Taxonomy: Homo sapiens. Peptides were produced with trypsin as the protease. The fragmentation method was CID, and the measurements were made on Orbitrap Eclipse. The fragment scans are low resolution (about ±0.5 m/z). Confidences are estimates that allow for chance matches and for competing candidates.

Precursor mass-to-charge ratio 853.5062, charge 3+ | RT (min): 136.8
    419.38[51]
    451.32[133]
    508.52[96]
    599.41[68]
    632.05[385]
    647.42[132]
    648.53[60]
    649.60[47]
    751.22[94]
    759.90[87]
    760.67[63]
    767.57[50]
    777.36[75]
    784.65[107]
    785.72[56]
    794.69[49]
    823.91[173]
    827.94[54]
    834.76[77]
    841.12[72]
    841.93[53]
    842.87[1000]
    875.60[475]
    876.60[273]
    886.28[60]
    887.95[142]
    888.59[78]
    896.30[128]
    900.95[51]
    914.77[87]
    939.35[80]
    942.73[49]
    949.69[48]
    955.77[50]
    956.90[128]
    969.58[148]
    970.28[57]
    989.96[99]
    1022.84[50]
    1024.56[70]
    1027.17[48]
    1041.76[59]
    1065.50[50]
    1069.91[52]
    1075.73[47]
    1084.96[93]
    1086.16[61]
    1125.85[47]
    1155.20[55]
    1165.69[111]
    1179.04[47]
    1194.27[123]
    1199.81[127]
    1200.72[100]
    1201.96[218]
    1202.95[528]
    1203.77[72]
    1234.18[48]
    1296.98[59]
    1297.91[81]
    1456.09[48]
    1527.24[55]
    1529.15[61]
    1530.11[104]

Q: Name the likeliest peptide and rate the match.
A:
1. [+304.2071]-NLDIDPK[+304.2071]LQEYLGK[+304.2071], confident, 99%

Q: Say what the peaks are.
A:
419.38 → b1
451.32 → y1
508.52 → y2
647.42 → b3
648.53 → b3 M+1
759.90 → b8++
767.57 → y4-NH3
784.65 → y4
785.72 → y4 M+1
823.91 → b9++
842.87 → y9++
875.60 → b5
876.60 → b5 M+1
887.95 → b10++
956.90 → y11++
969.58 → b11++
1024.56 → y6-NH3
1041.76 → y6

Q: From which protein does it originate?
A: La-related protein 1 (LARP1, Q6PKG0), residues 1004 to 1017.

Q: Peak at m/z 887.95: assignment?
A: m/z: 887.95 | Ion: b10++ | Description: the first 10 residues (NLDIDPKLQE), charge 2+

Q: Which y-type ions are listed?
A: y1, y2, y4, y6, y9 and y11.

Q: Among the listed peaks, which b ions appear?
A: b1, b3, b5, b8, b9, b10 and b11.